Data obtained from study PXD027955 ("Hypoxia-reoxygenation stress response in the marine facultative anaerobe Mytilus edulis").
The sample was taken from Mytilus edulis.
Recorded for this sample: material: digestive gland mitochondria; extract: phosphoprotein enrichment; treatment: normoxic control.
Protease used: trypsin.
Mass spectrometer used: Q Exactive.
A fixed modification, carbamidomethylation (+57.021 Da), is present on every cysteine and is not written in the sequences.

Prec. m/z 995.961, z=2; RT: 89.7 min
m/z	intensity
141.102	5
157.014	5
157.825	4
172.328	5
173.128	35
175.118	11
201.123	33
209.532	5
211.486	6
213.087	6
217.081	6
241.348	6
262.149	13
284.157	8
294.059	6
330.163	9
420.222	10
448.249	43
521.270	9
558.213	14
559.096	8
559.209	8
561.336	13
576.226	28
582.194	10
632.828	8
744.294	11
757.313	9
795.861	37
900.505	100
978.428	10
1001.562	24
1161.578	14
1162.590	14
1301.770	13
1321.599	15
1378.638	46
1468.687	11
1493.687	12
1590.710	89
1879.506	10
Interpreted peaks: 173.128 [a(2)], 175.118 [y(1)], 201.123 [b(2)], 213.087 [int PD], 262.149 [y(2)], 330.163 [b(3)], 448.249 [y(4)], 561.336 [y(5)], 795.861 [y(14)(2+)], 900.505 [y(8)], 1001.562 [y(9)], 1161.578 [y(10)], 1162.590 [y(10) iso1], 1321.599 [y(11)], 1378.638 [y(12)], 1493.687 [y(13)], 1590.710 [y(14)]
Possible sequences:
1. SLEAPDGCCTPEIISVSR - confident
Modified residues: only the fixed ones
Theoretical neutral mass: 1989.9136 Da
Explained intensity: 71%
Bond coverage: 13 of 17
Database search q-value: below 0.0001